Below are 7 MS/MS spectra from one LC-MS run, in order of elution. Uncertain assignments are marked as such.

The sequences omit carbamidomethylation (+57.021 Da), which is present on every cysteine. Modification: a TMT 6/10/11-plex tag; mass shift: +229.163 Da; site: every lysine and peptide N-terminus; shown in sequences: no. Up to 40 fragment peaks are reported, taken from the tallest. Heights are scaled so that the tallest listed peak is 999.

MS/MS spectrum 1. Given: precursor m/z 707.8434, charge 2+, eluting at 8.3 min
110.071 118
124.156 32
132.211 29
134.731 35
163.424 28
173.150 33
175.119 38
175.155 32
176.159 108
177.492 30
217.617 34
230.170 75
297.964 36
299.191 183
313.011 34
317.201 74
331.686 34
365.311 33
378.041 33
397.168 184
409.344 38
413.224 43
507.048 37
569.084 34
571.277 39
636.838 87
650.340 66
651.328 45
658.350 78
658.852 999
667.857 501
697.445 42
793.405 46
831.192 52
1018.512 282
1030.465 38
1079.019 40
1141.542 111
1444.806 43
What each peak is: imm. H 110.07, y1 175.12, tag ion 230.17, b1 397.17, y3 413.22, y5 651.33, precursor-H3PO4^2 658.85, y7 793.41, y9 1018.51
Peptide call: S[Phospho]PQAAHTHTR (98%)

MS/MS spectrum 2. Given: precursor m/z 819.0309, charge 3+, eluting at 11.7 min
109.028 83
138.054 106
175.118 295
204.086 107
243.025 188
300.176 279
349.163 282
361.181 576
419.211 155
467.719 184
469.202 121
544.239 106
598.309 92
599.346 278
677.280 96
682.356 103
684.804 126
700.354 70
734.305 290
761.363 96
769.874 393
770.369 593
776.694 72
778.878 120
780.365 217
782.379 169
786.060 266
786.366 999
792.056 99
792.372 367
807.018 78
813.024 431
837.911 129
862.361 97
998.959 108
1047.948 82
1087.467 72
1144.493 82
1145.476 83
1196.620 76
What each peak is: y1 175.12, b4-H3PO4^2 300.18, b4^2 349.16, y3 361.18, b7-H2O^2 467.72, y11^2 544.24, b4-H3PO4 599.35, y7 677.28, b13^2 684.80, y8 734.31, precursor-H3PO4^3 786.37, precursor-H2O^3 813.02, y9 862.36, b21-H3PO4^2 998.96, b21^2 1047.95, y11 1087.47, y12 1144.49
Peptide call: GSRS[Phospho]PASGSGSAGPQQGSGGDGER (75%); or GS[Phospho]RSPASGSGSAGPQQGSGGDGER (10%)

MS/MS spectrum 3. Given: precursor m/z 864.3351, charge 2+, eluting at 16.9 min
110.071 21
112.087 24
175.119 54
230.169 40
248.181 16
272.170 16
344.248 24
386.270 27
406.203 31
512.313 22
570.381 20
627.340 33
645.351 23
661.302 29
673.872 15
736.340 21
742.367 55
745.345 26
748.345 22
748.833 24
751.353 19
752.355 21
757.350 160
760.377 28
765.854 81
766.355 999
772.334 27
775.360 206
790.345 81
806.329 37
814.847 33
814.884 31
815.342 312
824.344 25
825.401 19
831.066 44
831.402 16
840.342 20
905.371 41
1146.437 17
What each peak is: imm. R-NH3 112.09, y1 175.12, tag ion 230.17, b1 386.27, y4 406.20, b3-H3PO4 512.31, b4-H3PO4 627.34, y6-H3PO4 661.30, b5-H3PO4 742.37, y7-H3PO4 790.35, precursor-H3PO4^2 815.34, b5 840.34, y8-H3PO4 905.37
Peptide call: RGS[Phospho]DDEWS[Phospho]SSGR (80%); or RGS[Phospho]DDEWSS[Phospho]SGR (10%); or RGS[Phospho]DDEWSSS[Phospho]GR (10%)

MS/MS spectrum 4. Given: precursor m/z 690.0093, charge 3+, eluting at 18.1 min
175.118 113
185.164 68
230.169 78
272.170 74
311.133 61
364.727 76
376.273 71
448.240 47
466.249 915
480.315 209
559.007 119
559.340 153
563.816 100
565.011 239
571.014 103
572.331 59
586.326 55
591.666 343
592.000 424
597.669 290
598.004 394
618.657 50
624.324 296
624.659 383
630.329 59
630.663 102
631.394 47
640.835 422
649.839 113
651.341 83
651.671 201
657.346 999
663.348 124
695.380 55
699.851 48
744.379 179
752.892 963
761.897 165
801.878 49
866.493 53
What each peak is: y1 175.12, tag ion 230.17, y4-H2O 448.24, y4 466.25, b8^2 563.82, b3 572.33, precursor-H3PO4^3 657.35, b11-H3PO4^2 695.38, y13-H3PO4^2 699.85, b12-H3PO4^2 752.89, b12^2 801.88
Peptide call: RGEPFGPRPPS[Phospho]DPHGR (90%)

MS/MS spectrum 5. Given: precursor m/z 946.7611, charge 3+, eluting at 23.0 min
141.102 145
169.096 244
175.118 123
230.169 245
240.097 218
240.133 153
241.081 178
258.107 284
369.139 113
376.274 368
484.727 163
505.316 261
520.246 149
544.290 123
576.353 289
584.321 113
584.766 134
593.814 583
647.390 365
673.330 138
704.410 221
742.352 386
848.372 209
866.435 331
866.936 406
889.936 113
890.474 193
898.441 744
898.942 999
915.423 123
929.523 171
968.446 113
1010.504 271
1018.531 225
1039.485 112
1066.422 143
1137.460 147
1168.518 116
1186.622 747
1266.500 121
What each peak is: int(PA-CO) 141.10, int(PA) 169.10, tag ion 230.17, int(QE-H2O) 240.10, int(PAA) 240.13, int(QE) 258.11, y1 376.27, y2 505.32, b3 544.29, y3 576.35, y10^2 593.81, b4 673.33, y4 704.41, b5-H3PO4 742.35, y6 890.47, b7-H3PO4 968.45, y8 1018.53, b8-H3PO4 1039.49, b7 1066.42, b8 1137.46, b9-H3PO4 1168.52, y10 1186.62, b9 1266.50
Peptide call: DAQES[Phospho]PEAEEQEPAAGGEQAEK (99%)

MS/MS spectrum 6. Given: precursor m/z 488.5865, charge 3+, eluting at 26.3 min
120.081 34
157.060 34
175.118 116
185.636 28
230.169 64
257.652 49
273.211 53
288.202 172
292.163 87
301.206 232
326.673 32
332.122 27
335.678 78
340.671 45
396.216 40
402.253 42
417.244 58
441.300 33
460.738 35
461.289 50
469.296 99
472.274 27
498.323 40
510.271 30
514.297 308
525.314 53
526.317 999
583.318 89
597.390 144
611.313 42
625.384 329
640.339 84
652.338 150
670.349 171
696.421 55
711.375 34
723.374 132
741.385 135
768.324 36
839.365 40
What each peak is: y1 175.12, tag ion 230.17, y4^2 257.65, a1 273.21, y2 288.20, y5-H3PO4^2 292.16, b1 301.21, y6-H3PO4^2 335.68, y3 417.24, a3 441.30, b3 469.30, a4 498.32, y4 514.30, b4 526.32, y5-H3PO4 583.32, a5 597.39, b5 625.38, y6-H3PO4 670.35, b6 696.42, y7-H3PO4 741.39, y6 768.32, y7 839.37
Peptide call: APAGVASS[Phospho]PELR (99%)

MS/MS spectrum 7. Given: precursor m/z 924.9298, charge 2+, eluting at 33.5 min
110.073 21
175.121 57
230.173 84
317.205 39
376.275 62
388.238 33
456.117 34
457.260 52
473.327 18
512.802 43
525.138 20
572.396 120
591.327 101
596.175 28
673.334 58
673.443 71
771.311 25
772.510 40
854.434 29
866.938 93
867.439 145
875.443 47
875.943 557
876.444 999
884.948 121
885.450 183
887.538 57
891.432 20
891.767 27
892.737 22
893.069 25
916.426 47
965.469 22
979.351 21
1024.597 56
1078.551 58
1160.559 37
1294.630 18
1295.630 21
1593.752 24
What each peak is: y1 175.12, b1 317.21, b2 388.24, b3-H3PO4 457.26, y5 591.33, b5-H3PO4 673.33, b5 771.31, precursor-H3PO4^2 875.94, precursor-H3PO4^2 M+1 876.44, precursor-NH3^2 916.43, y9 965.47, y10 1078.55, b10-H3PO4 1160.56, y12 1294.63, y12 M+1 1295.63
Peptide call: SAS[Phospho]TDLGTTDMVVSR (90%)

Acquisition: Source organism: Danio rerio. Enzymatic digestion was performed using trypsin. Spectra were acquired by HCD fragmentation; the instrument was Q Exactive Plus.